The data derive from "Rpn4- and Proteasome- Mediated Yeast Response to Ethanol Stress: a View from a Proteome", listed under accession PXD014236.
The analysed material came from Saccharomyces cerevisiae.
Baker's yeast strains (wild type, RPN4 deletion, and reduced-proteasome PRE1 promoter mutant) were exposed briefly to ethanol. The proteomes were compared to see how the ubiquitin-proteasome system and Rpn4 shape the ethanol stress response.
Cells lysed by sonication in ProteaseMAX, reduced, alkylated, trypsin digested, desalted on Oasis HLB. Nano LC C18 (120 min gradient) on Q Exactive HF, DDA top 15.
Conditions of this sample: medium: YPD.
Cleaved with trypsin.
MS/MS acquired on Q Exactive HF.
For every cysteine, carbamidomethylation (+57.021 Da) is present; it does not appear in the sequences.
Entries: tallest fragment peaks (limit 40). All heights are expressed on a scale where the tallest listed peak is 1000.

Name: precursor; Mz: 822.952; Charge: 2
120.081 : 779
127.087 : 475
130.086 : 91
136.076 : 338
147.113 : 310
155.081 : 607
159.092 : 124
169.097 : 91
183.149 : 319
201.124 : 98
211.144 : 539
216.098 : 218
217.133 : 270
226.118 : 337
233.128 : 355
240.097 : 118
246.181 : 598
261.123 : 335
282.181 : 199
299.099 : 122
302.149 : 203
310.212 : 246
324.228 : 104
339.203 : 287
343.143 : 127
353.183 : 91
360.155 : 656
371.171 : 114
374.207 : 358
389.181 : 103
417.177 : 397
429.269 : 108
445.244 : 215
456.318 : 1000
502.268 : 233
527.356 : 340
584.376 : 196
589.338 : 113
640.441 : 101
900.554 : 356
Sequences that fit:
* GPFDLSQPYIAPIVK - secure
Mods: none
Molecular formula: C79H121N17O21
Cleavages seen: 9 of 14
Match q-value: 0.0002
Source protein: NADPH--cytochrome P450 reductase (NCP1, P16603)
Position in protein: 261-275
Organism: Saccharomyces cerevisiae
Ions assigned: 120.081 imm F, 127.087 a2, 130.086 y1-NH3, 136.076 imm Y, 147.113 y1, 155.081 b2, 169.097 internal-AP, 183.149 internal-PI-CO, 201.124 internal-LS, 211.144 internal-PI, 216.098 internal-SQ, 226.118 internal-QP, 233.128 internal-PY-CO, 246.181 y2, 261.123 internal-PY, 282.181 internal-IAP, 302.149 b3, 310.212 internal-PIV, 360.155 internal-PFD, 374.207 internal-PYI, 389.181 a4, 417.177 b4, 445.244 internal-PYIA, 456.318 y4, 502.268 internal-QPYI, 527.356 y5, 640.441 y6, 900.554 y8